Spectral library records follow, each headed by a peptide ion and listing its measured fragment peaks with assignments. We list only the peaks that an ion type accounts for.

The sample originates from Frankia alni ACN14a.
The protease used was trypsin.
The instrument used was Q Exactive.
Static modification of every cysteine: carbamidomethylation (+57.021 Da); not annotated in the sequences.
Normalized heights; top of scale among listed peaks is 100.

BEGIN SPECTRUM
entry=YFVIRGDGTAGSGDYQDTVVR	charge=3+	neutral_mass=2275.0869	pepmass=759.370
Peak;ProductMz;I;Ion
1;175.119;62;y1
2;274.187;22;y2
3;283.144;100;a2
4;311.139;54;b2
5;474.305;57;y4
6;589.331;89;y5
7;700.369;22;y6-NH3
8;717.390;72;y6
9;851.437;21;b7
10;880.453;73;y7
11;933.958;21;y18++
12;974.493;17;y19-H2O++
13;974.981;17;y19-NH3++
14;981.512;16;a9
15;983.489;64;y19++
16;991.496;17;b9-H2O
17;995.482;43;y8
18;1009.510;31;b9
19;1052.511;81;y9
20;1057.026;18;y20++
21;1080.546;35;b10
22;1137.568;28;b11
23;1139.531;28;y10
24;1196.561;49;y11
25;1396.645;34;b14
END SPECTRUM
Match confidence: high, 99%

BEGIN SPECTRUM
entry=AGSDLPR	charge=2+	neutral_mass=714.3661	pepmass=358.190
Peak;ProductMz;I;Ion
1;60.045;9;immonium S
2;70.066;100;immonium P
3;86.097;28;immonium L/I
4;101.072;30;a2
5;112.087;5;immonium R-NH3
6;117.066;7;int GS-CO
7;129.066;52;b2
8;145.061;7;int GS
9;158.092;5;y1-NH3
10;175.071;5;int SD-CO
11;175.119;48;y1
12;185.056;5;int SD-H2O
13;203.067;9;int SD
14;216.098;6;b3
15;242.076;6;int GSD-H2O
16;255.145;18;y2-NH3
17;260.089;2;int GSD
18;272.172;58;y2
19;285.156;5;y5-H2O++
20;313.115;5;b4-H2O
21;313.666;49;y6-H2O++
22;349.184;7;p-H2O++
23;385.256;71;y3
24;500.283;33;y4
25;587.316;29;y5
26;626.331;8;y6-H2O
27;644.339;27;y6
END SPECTRUM
Match confidence: high, 99%